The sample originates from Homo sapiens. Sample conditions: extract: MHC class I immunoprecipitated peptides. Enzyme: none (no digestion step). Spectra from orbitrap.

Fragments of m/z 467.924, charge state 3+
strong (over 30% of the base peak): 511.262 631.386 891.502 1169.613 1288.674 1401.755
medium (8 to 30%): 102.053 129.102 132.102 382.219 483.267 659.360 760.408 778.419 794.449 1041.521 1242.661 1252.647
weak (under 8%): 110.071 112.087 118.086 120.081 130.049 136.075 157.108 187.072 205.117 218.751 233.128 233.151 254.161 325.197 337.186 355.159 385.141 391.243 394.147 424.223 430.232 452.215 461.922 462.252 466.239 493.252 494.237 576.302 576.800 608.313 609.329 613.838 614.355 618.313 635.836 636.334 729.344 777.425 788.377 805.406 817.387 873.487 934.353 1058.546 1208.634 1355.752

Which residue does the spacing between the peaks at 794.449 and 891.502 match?
The residue matching the gap of 97.053 is proline (P), residue mass 97.053.

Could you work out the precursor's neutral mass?
1400.750 Da, found by subtracting 1.00728 from the m/z and multiplying the difference by 3.

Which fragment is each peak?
{"y1": 132.102, "y2": 233.151, "y5": 631.386, "y6": 794.449, "y7": 891.502, "b2": 254.161, "b3": 325.197, "b4": 382.219, "b5": 511.262, "b6": 608.313, "b9": 1041.521, "b10": 1169.613, "b11++": 635.836, "y5-NH3": 614.355, "y6-NH3": 777.425, "y7-H2O": 873.487, "b5-H2O": 493.252, "b5-NH3": 494.237, "b10-H2O++": 576.302, "b10-NH3++": 576.800, "b11-H2O": 1252.647, "a5": 483.267, "p-H2O+++": 461.922, "p-NH3+++": 462.252, "p": 1401.755, "internal GE": 187.072, "internal PAGE": 355.159, "internal PAGEP": 452.215, "internal PYNRK": 659.360, "internal PYNRKT": 760.408, "immonium E": 102.053, "immonium R-NH3": 112.087, "immonium Y": 136.075}

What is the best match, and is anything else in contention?
RPAGEPYNRKTL
ID confidence: 99%

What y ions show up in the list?
y1, y2, y5, y6 and y7.

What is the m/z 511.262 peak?
Assignment for m/z 511.262: b5, i.e. the first 5 residues (RPAGE), charge 1+.